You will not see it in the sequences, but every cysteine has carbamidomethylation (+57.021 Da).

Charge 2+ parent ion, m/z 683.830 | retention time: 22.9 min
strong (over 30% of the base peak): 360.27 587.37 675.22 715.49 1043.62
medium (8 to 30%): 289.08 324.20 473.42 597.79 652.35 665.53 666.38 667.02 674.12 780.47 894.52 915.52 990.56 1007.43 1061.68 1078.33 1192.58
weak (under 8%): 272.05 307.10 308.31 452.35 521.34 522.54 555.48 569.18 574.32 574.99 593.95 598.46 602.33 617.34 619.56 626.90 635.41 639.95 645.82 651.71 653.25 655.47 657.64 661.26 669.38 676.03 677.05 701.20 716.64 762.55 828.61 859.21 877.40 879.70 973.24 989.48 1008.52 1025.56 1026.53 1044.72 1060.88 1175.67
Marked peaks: 289.08 is y_2; 324.20 is b_2; 360.27 is y_3; 452.35 is b_3; 473.42 is y_4; 521.34 is b_4-H2O; 587.37 is y_5; 602.33 is y_10²⁺; 635.41 is b_5-NH3; 652.35 is b_5; 653.25 is b_5 iso1; 675.22 is precursor-H2O²⁺; 715.49 is y_6; 716.64 is y_6 iso1; 780.47 is b_6; 828.61 is y_7; 877.40 is b_7-NH3; 894.52 is b_7; 915.52 is y_8; 989.48 is b_8-H2O; 990.56 is b_8-NH3; 1007.43 is b_8; 1008.52 is b_8 iso1; 1025.56 is y_9-H2O; 1026.53 is y_9-NH3; 1043.62 is y_9; 1044.72 is y_9 iso1; 1061.68 is b_9-NH3; 1078.33 is b_9; 1175.67 is b_10-NH3; 1192.58 is b_10
Proposed peptides:
#1 YCQSLQNIANR [0.99]
PTMs: only the fixed ones
Molecular formula: C56H91N19O19S
Calculated monoisotopic mass: 1365.6459 Da
Explained intensity: 76%
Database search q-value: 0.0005
Observed mass: 1365.645 Da

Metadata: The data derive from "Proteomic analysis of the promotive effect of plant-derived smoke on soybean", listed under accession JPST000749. Conditions of this sample: organism: Glycine max (soybean). Protein digestion was performed with trypsin. The experiment used LTQ Orbitrap as its mass spectrometer. Fragment masses are of low resolution, good to about 0.5 m/z.